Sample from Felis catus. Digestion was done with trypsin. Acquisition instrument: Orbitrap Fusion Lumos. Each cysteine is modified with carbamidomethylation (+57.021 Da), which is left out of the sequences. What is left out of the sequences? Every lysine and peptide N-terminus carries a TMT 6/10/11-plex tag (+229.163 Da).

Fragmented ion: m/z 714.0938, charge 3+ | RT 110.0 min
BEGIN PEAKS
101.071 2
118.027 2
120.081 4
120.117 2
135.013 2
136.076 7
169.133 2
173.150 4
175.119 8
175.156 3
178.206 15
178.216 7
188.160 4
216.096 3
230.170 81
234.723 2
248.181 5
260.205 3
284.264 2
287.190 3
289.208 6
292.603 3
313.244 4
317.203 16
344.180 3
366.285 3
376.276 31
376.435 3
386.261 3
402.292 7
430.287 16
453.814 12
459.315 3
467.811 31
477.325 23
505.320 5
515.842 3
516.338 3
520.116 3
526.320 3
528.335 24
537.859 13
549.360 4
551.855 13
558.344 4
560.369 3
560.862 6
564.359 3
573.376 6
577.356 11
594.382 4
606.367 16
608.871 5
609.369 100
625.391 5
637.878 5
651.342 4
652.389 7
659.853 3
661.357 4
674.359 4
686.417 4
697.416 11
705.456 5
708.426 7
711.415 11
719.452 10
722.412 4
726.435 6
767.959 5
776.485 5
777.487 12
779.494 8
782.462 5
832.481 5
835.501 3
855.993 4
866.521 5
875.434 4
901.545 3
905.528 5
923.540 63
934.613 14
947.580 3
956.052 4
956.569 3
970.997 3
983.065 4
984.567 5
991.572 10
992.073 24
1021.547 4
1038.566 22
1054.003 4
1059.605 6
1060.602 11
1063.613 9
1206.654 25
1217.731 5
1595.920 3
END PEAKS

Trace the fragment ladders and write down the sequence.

From precursor m/z 714.0938 and charge 3+, the neutral mass comes to 2139.260 Da.

For the y series, read from the C-terminus and start from water plus a proton (19.018):
y1 376.276: +357.258 = K(+229.16)
y2 477.325: +101.049 = T
y3 606.367: +129.042 = E
y4 719.452: +113.085 = L/I
y5 866.521: +147.069 = F
y6 923.540: +57.019 = G
y7 1038.566: +115.026 = a mass that would fit D
y9 1206.654: +168.088 = a gap, perhaps A + P
MH+ - last y ion: 933.61 = a stretch of undetermined residues

The b ions, taken from the N-terminus, build up from a proton (1.007):
b1 317.203: +316.196 = S with the terminal +229.16
b2 430.287: +113.084 = L/I
b3 577.356: +147.069 = F
b4 934.613: +357.257 = K(+229.16)
b(n) 1217.731: +283.118 = a gap, perhaps P + W

Combined: SLFK(168.088 Da)(115.026 Da)GFLETK. These steps give only the mass of each gap. Any L could be I.

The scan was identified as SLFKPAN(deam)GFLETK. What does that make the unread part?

- PA: calculated 168.090, observed 168.088
- N(deam): calculated 115.027, observed 115.026
Total: 2139.255 Da calculated, 2139.260 Da from the precursor.

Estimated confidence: 99%
Peak annotations: b7++ = 609.369, whole tag = 230.170, y6 = 923.540, y1 = 376.276, b4++ = 467.811, y9 = 1206.654, y2 = 477.325, y7 = 1038.566, b2 = 430.287, b1 = 317.203, y3 = 606.367, b4 = 934.613, b6++ = 551.855, b3 = 577.356, b9++ = 711.415, y4 = 719.452, a2 = 402.292, a1 = 289.208, b11++ = 832.481, b10++ = 767.959, b8++ = 637.878, y10++ = 782.462, b7 = 1217.731, y6-H2O = 905.528, y5 = 866.521, immonium F = 120.081, a3 = 549.360, y11++ = 855.993, y7-NH3 = 1021.547, int(LET) = 344.180, b5++ = 516.338, y2-H2O = 459.315